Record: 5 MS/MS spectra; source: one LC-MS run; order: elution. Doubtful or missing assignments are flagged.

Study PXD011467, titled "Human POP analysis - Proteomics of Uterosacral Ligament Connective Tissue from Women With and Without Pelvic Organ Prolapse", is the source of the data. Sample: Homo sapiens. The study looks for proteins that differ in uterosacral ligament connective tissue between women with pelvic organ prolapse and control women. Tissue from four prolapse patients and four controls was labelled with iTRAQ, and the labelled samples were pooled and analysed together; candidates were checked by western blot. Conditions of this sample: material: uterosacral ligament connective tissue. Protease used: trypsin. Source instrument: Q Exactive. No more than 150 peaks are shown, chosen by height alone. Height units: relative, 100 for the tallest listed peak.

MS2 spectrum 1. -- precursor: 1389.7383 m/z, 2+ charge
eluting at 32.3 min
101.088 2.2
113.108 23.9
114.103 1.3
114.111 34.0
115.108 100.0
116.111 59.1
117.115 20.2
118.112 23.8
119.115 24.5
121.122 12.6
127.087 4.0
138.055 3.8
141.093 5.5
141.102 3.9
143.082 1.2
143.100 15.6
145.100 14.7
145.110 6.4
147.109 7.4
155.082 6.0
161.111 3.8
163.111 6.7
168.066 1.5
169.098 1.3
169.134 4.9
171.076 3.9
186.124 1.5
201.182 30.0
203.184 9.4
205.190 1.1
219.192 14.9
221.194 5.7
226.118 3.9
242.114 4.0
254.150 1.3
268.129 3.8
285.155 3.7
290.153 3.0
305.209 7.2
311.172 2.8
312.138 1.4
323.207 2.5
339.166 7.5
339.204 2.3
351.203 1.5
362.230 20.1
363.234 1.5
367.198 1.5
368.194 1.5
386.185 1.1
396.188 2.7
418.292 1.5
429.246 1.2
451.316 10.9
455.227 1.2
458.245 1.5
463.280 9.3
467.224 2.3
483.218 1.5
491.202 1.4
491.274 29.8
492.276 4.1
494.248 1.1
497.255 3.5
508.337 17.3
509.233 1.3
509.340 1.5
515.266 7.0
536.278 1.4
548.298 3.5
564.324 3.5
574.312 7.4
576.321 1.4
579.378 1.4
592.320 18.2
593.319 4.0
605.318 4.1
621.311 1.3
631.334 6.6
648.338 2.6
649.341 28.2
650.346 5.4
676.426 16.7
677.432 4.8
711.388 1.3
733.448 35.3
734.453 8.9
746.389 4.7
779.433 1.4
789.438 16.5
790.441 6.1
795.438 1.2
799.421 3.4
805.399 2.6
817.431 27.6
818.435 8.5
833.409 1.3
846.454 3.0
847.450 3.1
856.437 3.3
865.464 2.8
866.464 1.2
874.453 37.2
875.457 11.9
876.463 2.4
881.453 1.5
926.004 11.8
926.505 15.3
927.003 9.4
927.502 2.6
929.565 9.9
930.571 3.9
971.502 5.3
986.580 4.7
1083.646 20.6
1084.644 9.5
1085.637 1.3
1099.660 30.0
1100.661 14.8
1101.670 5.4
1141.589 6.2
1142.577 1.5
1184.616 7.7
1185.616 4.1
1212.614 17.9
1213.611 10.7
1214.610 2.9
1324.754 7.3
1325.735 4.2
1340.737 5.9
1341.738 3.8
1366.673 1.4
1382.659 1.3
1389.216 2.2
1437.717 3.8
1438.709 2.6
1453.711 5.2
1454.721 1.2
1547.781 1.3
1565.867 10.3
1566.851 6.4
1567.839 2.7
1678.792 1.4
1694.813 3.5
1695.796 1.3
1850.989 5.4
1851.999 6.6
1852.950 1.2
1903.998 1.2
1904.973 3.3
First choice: unassigned

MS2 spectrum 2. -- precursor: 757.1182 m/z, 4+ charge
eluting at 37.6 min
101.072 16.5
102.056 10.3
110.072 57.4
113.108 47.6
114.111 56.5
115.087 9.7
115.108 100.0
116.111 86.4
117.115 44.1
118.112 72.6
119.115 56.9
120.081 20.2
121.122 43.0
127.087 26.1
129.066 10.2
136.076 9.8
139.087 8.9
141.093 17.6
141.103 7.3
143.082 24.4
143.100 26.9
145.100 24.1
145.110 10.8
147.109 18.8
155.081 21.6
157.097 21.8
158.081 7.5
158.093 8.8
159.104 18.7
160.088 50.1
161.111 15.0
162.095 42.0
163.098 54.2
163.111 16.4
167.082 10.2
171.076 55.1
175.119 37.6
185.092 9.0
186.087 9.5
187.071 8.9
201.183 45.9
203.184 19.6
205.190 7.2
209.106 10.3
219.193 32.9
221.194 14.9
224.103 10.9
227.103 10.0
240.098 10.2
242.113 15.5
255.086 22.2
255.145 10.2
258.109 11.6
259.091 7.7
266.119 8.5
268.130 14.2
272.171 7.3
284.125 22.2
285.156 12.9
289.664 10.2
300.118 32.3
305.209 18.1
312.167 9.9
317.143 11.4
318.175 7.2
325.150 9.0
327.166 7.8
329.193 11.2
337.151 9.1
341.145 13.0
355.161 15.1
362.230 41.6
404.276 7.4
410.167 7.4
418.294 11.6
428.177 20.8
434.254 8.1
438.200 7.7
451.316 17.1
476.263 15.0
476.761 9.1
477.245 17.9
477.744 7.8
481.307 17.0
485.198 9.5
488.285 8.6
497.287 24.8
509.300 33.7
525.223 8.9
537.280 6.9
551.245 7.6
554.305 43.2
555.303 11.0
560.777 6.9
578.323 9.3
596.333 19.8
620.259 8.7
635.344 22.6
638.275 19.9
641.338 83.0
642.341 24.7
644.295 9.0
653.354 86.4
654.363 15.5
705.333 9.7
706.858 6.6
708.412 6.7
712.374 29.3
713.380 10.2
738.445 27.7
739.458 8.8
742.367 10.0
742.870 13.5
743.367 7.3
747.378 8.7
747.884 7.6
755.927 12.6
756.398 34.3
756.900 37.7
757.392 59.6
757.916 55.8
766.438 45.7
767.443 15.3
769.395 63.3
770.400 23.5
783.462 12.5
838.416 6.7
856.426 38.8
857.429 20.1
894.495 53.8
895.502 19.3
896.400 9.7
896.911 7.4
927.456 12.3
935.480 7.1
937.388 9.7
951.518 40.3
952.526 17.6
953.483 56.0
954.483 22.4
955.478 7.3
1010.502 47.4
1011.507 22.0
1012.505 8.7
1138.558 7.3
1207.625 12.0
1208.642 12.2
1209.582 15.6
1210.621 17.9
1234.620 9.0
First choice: [iTRAQ8plex]-GFSGLQGP[Oxidation]P[Oxidation]GPP[Oxidation]GSP[Oxidation]GEQGPSGASGPAGPR (toss-up, 50%) or [iTRAQ8plex]-GFSGLQGPP[Oxidation]GP[Oxidation]P[Oxidation]GSP[Oxidation]GEQGPSGASGPAGPR (long shot, 15%) or something unlisted (long shot, 35%)
Fragment assignments for the first candidate: 115.108: reporter, 116.111: reporter, 653.354: b4, 641.338: y7, 118.112: reporter, 769.395: y9, 119.115: reporter, 114.111: reporter, 953.483: y11, 171.076: internal-GP[Oxidation], 894.495: b6, 113.108: reporter, 1010.502: y12, 766.438: b5, 117.115: reporter, 554.305: y6, 121.122: reporter, 362.230: b1, 951.518: b7, 856.426: y10, 175.119: y1, 509.300: b2, 300.118: internal-P[Oxidation]GE, 712.374: y8, 738.445: a5, 127.087: internal-GP-CO, 497.287: y5, 642.341: y7 isotope, 143.082: internal-GP[Oxidation]-CO, 770.400: y9 isotope, 635.344: b4-H2O, 954.483: y11 isotope, 284.125: internal-GP[Oxidation]P[Oxidation], 1011.507: y12 isotope, 157.097: internal-PS-CO, 155.081: internal-GP, 428.177: internal-P[Oxidation]GEQ, 857.429: y10 isotope, 596.333: b3, 895.502: b6 isotope, 477.245: y11++, 952.526: b7 isotope, 481.307: a2, 101.072: Imm-Q, 242.113: internal-GPS, 654.363: b4 isotope, 767.443: b5 isotope, 355.161: internal-PP[Oxidation]GS, 268.130: internal-P[Oxidation]GP, 341.145: internal-GP[Oxidation]P[Oxidation]G, 258.109: internal-EQ, 329.193: y3, 224.103: internal-GPS-H2O, 102.056: Imm-E, 129.066: internal-GA, 255.145: y2-NH3, 167.082: internal-PS-H2O, 713.380: y8 isotope, 240.098: internal-EQ-H2O, 227.103: internal-P[Oxidation]P[Oxidation], 312.167: y3-NH3, 485.198: internal-P[Oxidation]GEQG, 186.087: internal-QG, 578.323: b3-H2O, 185.092: internal-PS, 1234.620: b10, 325.150: internal-GPP[Oxidation]G, 187.071: internal-GE, 158.093: y1-NH3, 1012.505: y12 2nd isotope, 477.744: y11++ isotope, 438.200: internal-P[Oxidation]GPP[Oxidation]G, 551.245: internal-P[Oxidation]P[Oxidation]GPP[Oxidation]G, 272.171: y2, 955.478: y11 2nd isotope, 1138.558: y13, 935.480: y11-H2O, 537.280: y6-NH3, 560.777: y13-H2O++, 838.416: y10-H2O

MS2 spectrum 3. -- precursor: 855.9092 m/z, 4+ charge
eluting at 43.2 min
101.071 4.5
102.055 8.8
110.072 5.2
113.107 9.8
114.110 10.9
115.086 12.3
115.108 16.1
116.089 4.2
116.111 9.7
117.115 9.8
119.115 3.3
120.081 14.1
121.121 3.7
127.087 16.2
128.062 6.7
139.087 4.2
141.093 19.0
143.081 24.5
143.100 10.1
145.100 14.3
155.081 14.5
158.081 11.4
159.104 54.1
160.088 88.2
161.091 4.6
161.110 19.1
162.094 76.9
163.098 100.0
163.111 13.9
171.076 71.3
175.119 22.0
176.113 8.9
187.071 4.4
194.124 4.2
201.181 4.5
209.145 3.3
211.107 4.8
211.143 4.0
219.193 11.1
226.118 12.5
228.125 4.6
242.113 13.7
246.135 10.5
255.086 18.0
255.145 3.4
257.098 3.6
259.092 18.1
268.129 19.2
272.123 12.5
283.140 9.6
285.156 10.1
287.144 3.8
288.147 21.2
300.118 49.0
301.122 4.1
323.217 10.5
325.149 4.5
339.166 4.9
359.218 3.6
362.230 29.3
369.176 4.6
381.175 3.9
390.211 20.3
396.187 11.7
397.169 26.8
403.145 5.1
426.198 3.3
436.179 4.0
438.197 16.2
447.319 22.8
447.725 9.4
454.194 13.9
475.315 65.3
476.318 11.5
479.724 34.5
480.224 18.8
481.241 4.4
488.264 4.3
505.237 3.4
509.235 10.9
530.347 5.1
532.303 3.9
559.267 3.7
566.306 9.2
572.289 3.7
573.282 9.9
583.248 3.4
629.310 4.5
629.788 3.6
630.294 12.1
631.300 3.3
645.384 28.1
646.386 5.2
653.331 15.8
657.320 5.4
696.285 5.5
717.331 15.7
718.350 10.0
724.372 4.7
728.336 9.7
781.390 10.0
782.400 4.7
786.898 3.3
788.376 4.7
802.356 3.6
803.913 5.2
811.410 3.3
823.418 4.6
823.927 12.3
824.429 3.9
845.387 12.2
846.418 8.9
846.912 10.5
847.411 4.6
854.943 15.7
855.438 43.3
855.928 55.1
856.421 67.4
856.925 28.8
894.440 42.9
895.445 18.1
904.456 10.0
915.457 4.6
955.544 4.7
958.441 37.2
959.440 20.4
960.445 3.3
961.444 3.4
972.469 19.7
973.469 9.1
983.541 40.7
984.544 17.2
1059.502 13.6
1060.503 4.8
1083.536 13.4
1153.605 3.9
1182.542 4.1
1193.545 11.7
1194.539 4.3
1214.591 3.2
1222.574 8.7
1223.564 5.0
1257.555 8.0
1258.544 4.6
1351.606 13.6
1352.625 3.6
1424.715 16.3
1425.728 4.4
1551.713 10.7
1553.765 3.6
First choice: [iTRAQ8plex]-GLP[Oxidation]GP[Oxidation]PGAP[Oxidation]GPQGFQGPP[Oxidation]GEP[Oxidation]GEP[Oxidation]GASGPM[Oxidation]GPR (long shot, 20%) or [iTRAQ8plex]-GLP[Oxidation]GPP[Oxidation]GAP[Oxidation]GP[Oxidation]QGFQGPPGEP[Oxidation]GEP[Oxidation]GASGPM[Oxidation]GPR (long shot, 15%) or something unlisted (likely, 65%)
Fragment assignments for the first candidate: 475.315: b2, 300.118: internal-P[Oxidation]GE, 894.440: y10-CH4SO, 983.541: b8, 958.441: y10, 479.724: y10++, 362.230: b1, 645.384: b4, 397.169: internal-PP[Oxidation]GE, 447.319: a2, 175.119: y1, 959.440: y10 isotope, 268.129: internal-GP[Oxidation]P, 480.224: y10++ isotope, 895.445: y10-CH4SO isotope, 984.544: b8 isotope, 438.197: internal-P[Oxidation]GP[Oxidation]PG, 115.108: reporter, 653.331: y7-CH4SO, 717.331: y7, 242.113: internal-GAP[Oxidation], 226.118: internal-PGA, 845.387: y9, 630.294: y6, 1193.545: y13-CH4SO, 396.187: internal-P[Oxidation]GPQ, 476.318: b2 isotope, 509.235: internal-P[Oxidation]GP[Oxidation]PGA, 114.110: reporter, 781.390: y9-CH4SO, 573.282: y5, 113.107: reporter, 117.115: reporter, 116.111: reporter, 283.140: internal-GPQ, 447.725: y10-CH4SO++, 102.055: Imm-E, 1257.555: y13, 646.386: b4 isotope, 339.166: internal-P[Oxidation]PGA, 955.544: a8, 724.372: y8-CH4SO, 782.400: y9-CH4SO isotope, 788.376: y8, 325.149: internal-GP[Oxidation]PG, 101.071: Imm-Q, 1194.539: y13-CH4SO isotope, 301.122: internal-P[Oxidation]GE isotope, 1153.605: b10, 381.175: internal-P[Oxidation]GP[Oxidation]P, 287.144: y5++, 121.121: reporter, 255.145: y2-NH3, 961.444: y10 3rd isotope, 960.445: y10 2nd isotope, 119.115: reporter, 631.300: y6 isotope

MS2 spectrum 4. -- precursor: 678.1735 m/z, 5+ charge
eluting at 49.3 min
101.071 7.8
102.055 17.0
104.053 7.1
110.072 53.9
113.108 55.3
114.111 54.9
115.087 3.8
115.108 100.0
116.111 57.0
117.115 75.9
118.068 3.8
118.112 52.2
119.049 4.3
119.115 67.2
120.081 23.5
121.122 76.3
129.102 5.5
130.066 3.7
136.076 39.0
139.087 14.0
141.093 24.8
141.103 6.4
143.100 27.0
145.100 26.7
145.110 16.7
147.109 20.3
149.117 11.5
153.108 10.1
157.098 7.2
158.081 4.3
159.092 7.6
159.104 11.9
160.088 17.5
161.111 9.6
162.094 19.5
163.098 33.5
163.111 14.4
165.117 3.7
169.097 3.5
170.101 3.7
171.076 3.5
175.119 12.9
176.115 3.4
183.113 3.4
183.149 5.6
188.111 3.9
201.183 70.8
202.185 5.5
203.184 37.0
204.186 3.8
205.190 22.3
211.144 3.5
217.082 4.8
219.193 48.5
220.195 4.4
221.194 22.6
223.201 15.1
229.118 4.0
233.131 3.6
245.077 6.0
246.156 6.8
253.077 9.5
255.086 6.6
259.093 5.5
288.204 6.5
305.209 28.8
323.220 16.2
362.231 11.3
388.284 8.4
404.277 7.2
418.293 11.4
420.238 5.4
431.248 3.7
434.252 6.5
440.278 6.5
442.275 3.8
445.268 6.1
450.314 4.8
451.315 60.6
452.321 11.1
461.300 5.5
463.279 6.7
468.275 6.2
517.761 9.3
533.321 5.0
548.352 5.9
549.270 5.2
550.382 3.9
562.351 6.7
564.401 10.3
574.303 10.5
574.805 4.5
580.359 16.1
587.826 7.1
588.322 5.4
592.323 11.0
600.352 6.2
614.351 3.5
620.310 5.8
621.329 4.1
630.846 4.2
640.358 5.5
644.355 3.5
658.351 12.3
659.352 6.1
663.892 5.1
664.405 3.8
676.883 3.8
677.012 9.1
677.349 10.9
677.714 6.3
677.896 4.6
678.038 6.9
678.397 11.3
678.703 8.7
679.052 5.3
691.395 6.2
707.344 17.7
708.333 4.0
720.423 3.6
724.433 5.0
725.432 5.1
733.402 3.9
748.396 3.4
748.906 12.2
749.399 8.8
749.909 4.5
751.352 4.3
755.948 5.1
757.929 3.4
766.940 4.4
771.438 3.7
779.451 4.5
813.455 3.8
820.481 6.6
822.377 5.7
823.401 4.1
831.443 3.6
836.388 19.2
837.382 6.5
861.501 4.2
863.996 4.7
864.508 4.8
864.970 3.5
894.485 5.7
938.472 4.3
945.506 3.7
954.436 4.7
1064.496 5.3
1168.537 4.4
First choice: [iTRAQ8plex]-GTEDELDK[iTRAQ8plex]YSEALK[iTRAQ8plex]DAQEK[iTRAQ8plex] at M+1 (near certain, 99%)
PTMs: an iTRAQ 8-plex tag on the N-terminus, an iTRAQ 8-plex tag on K8, an iTRAQ 8-plex tag on K14 and an iTRAQ 8-plex tag on K19; Molecular formula: C119[13C]28H241N35[15N]4O50
Fragment assignments: 115.108: reporter, 121.122: reporter, 117.115: reporter, 119.115: reporter, 451.315: y1, 116.111: reporter, 113.108: reporter, 114.111: reporter, 118.112: reporter, 136.076: Imm-Y, 305.209: intact tag, 836.388: b5, 707.344: b4, 102.055: Imm-E, 580.359: y2, 748.906: b8++, 362.231: b1, 452.321: y1 isotope, 592.323: b3, 574.303: b3-H2O, 101.071: Imm-Q, 562.351: y2-H2O, 463.279: b2, 820.481: y9++, 691.395: y3-NH3, 445.268: b2-H2O, 894.485: y5, 1064.496: b7, 663.892: y6++, 755.948: y8++, 863.996: y10++, 779.451: y4, 938.472: b11++, 945.506: y11++, 720.423: y7++, 831.443: b14+++

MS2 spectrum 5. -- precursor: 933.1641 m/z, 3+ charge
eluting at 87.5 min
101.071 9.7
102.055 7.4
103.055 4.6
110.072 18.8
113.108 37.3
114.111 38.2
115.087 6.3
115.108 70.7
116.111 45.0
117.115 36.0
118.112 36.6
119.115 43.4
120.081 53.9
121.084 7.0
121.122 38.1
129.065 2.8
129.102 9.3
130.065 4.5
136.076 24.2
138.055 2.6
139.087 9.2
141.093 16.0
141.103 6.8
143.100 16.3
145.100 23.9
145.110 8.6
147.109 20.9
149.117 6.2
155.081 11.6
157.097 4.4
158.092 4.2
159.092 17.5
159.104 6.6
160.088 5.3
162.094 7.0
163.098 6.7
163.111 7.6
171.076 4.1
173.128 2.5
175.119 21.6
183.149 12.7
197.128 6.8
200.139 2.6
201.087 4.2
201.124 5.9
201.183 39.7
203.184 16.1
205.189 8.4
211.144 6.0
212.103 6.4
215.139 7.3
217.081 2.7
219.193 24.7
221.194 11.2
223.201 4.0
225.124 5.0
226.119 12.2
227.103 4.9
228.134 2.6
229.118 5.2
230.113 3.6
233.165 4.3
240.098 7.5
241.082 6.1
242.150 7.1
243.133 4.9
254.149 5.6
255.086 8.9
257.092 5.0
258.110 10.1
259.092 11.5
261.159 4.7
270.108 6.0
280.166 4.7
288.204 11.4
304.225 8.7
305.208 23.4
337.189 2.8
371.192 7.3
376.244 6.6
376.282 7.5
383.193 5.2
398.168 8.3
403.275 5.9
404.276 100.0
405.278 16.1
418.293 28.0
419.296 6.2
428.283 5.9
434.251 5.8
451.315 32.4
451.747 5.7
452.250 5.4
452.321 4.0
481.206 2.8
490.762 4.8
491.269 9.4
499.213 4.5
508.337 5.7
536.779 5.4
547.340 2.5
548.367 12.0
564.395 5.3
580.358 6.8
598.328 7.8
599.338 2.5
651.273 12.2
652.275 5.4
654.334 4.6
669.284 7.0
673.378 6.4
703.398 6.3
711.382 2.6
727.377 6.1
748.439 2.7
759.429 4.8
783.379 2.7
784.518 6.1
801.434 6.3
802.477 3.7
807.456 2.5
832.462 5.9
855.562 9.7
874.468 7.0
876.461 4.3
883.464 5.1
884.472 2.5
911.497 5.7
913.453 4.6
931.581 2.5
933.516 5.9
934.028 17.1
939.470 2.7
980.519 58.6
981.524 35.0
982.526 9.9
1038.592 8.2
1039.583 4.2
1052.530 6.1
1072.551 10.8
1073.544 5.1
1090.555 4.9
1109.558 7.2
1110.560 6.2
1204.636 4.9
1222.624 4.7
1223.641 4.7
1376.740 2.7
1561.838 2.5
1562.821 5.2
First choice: [iTRAQ8plex]-VPGDQTSTIIQELEPGVEYFIR at M+2 (near certain, 98%)
PTMs: an iTRAQ 8-plex tag on the N-terminus; Molecular formula: C119[13C]7H199N30[15N]O40; Organism: Homo sapiens
Fragment assignments: 404.276: b1, 115.108: reporter, 980.519: y8, 116.111: reporter, 119.115: reporter, 114.111: reporter, 121.122: reporter, 113.108: reporter, 118.112: reporter, 117.115: reporter, 981.524: y8 isotope, 136.076: Imm-Y, 175.119: y1, 405.278: b1 isotope, 288.204: y2, 1072.551: b8-H2O, 982.526: y8 2nd isotope, 101.071: Imm-Q, 398.168: internal-PGDQ, 598.328: y4, 376.282: a1, 102.055: Imm-E, 371.192: internal-IQE, 1109.558: y9, 673.378: b4, 801.434: b5, 1110.560: y9 isotope, 727.377: y5, 270.108: internal-PGD, 254.149: internal-PGV, 383.193: internal-EPGV, 883.464: y7, 1090.555: b8, 1204.636: y10-H2O, 490.762: y8++, 1222.624: y10, 499.213: internal-PGDQT, 158.092: y1-NH3, 884.472: y7 isotope